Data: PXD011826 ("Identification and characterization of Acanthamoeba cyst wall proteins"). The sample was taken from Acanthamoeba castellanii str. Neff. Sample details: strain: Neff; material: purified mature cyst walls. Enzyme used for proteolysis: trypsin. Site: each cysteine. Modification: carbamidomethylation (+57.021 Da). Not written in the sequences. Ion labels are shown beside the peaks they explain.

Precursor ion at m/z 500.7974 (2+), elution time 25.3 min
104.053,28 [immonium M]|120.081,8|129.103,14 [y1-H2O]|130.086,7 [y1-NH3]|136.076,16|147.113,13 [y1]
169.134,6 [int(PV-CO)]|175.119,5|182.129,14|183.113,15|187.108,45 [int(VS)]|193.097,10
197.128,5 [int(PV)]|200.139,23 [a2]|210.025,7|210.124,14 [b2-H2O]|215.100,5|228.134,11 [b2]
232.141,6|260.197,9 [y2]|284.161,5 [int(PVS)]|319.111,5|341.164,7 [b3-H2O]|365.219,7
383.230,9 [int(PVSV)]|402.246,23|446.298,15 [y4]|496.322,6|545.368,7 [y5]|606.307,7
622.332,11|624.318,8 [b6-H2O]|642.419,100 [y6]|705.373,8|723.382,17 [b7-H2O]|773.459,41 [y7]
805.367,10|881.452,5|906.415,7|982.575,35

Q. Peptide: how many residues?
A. 9 residues.

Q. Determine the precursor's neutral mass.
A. Evaluating 2 × (m/z − 1.00728) gives 999.580 Da.

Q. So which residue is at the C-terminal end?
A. Lysine, i.e. K.

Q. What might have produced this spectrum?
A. QVMPVSVLK
Conf.: firm, 99%

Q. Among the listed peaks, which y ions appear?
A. y1, y2, y4, y5, y6 and y7.

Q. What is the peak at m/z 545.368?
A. That peak, m/z 545.368, is y5: the last 5 residues (VSVLK), charge 1+.

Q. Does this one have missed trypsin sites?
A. None were missed.

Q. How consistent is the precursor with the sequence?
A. The calculated m/z equals 500.7966; accordingly, the error equals +1.6 ppm.